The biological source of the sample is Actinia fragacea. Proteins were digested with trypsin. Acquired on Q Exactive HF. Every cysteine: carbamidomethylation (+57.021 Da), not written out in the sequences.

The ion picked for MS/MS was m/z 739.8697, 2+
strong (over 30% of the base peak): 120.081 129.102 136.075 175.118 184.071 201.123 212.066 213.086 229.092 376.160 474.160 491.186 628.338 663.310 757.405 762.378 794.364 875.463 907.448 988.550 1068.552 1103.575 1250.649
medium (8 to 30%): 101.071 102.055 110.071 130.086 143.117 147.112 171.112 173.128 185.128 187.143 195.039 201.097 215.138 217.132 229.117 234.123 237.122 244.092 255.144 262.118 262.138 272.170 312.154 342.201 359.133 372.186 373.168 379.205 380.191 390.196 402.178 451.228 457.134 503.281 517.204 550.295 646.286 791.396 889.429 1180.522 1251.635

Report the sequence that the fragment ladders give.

The precursor m/z of 739.8697 at charge 2+ translates to a neutral mass of 1477.725 Da.

y series (read from the C-terminus; start 19.018, water plus a proton):
y1 147.112: +128.094 = K
y2 262.138: +115.026 = D
y3 390.196: +128.058 = Q
y4 503.281: +113.085 = L/I
y5 663.310: +160.029 = C(+57.02)
y6 762.378: +99.068 = V
y7 875.463: +113.085 = L/I
y8 988.550: +113.087 = L/I
y9 1103.575: +115.025 = D
y10 1250.649: +147.074 = F
Spacing between the final y ion and MH+: 228.08 = a gap that fits M + P, or N + N (order open)

Beginning at a proton (1.007), read the b ions from the N-terminus:
b2 229.092: +228.085 = a gap that fits M + P, or N + N (order open)
b3 376.160: +147.068 = F
b4 491.186: +115.026 = D

Putting the steps together: [228.085]FDLLVCLQDK. This is not a full sequence. Read L as L or I.

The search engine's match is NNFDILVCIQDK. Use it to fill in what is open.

NN accounts for the 228.085 gap (calc. 228.086).
Peptide mass: 1477.724 Da (calculated).

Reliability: very strong
Assignments:
101.07: imm Q
120.08: imm F
129.10: y1-H2O
130.09: y1-NH3
147.11: y1
201.10: a2
201.12: int(DI-CO)
212.07: b2-NH3
229.09: b2
229.12: int(DI)
234.12: int(NF-CO)
244.09: int(QD)
262.12: int(NF)
262.14: y2
342.20: int(DIL)
359.13: b3-NH3
372.19: y3-H2O
373.17: y3-NH3
376.16: b3
390.20: y3
402.18: int(CIQ)
474.16: b4-NH3
491.19: b4
503.28: y4
517.20: int(CIQD)
646.29: y5-NH3
663.31: y5
762.38: y6
875.46: y7
988.55: y8
1103.58: y9
1250.65: y10
Likely co-fragmented peptide: ELHAVEDIPFPDVPPEVTSK, charge 3, m/z 740.38; its peaks: b3 380.19, b4 451.23, b5 550.30, y7 757.41, b7 794.36, b8 907.45, y10 1068.55